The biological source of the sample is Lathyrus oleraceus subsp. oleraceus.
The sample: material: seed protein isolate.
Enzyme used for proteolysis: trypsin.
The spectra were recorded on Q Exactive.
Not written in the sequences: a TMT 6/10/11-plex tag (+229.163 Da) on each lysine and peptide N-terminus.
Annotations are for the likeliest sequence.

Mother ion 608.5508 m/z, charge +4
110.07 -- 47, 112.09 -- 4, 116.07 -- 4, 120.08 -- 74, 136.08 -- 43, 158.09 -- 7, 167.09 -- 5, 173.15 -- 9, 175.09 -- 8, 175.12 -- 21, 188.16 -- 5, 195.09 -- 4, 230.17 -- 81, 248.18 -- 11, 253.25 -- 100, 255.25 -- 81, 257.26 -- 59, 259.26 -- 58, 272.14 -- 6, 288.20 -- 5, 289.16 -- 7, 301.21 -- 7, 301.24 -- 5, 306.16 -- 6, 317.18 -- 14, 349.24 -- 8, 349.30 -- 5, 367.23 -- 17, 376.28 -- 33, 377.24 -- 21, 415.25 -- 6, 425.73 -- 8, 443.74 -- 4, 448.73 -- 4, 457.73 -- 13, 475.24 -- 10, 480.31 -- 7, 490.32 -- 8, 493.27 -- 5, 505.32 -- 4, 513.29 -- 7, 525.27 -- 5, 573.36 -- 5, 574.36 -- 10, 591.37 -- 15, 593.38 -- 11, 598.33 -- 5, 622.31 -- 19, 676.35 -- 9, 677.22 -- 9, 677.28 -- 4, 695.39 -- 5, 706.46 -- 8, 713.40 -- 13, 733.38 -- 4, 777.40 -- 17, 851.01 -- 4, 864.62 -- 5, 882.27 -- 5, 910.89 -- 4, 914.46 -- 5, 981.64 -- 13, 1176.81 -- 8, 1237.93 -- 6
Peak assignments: y1 +R = 175.12 | y3 +GG = 289.16 | y4 +W = 475.24 | y5 +F = 622.31 | b1 +A = 301.21 | b4 +M[Oxidation]EV = 676.35 | b5 +T = 777.40 | b6 +H = 914.46 | b6(2+) = 457.73 | y1-17 = 158.09 | y3-17 = 272.14 | b3-64 = 513.29 | b5-64 = 713.40 | b6-18(2+) = 448.73 | imm. H = 110.07 | imm. R-17 = 112.09 | imm. F = 120.08 | imm. Y = 136.08 | tag ion = 230.17
Peptide call: AM[Oxidation]EVTHYLGGENYVFWGGR
Confidence: 90%
Elemental formula: C108[13C]4H160N27[15N]O31S; Theoretical neutral mass: 2430.1630 Da; Explained intensity: 39%; Bond coverage: 8 of 18; Source protein: Xylose isomerase (KIW84_040385, A0A9D4XA28); Organism: Pisum sativum; Observed mass: 2430.174 Da; Stretches of unproven order: M2-V4, Y7-V14